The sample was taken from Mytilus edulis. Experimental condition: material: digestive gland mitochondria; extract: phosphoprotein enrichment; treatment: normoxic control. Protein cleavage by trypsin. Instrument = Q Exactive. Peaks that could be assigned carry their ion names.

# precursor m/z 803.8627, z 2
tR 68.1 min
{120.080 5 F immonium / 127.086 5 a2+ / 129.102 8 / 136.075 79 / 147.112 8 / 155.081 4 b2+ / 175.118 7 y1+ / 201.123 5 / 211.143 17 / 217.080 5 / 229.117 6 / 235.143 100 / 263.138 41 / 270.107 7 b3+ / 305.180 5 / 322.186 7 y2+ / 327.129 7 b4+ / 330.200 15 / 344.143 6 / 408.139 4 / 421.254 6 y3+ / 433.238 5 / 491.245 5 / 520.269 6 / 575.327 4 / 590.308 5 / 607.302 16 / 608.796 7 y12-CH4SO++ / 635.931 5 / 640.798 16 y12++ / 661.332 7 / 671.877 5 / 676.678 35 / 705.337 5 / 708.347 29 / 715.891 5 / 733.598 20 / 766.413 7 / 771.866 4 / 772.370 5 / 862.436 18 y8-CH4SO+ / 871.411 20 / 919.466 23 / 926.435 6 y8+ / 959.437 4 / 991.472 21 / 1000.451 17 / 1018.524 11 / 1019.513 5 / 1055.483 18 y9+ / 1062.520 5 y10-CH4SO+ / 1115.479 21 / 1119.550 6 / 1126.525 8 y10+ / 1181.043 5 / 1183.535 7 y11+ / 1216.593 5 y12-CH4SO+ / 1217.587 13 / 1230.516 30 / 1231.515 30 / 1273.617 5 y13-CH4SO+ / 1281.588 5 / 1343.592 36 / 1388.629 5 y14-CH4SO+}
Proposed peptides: {"GPDGPGAEGM[Oxidation]DSVVFR": 0.90}
Molecular formula: C67H103N19O25S | Explained intensity: 17% | Bond coverage: 10 of 15 | Organism: Mytilus edulis | Precursor neutral mass: 1605.711 Da
Further peaks fit a co-eluting peptide: YVLDDEYTSSQGTK, charge 2, m/z 803.37; its peaks: y1+ = 147.112; b2+ = 263.138; y3+ = 305.180; y4+ = 433.238; b4+ = 491.245; y5+ = 520.269; y6+ = 607.302; y7+ = 708.347; y8+ = 871.411; y9+ = 1000.451; y10+ = 1115.479; y12+ = 1343.592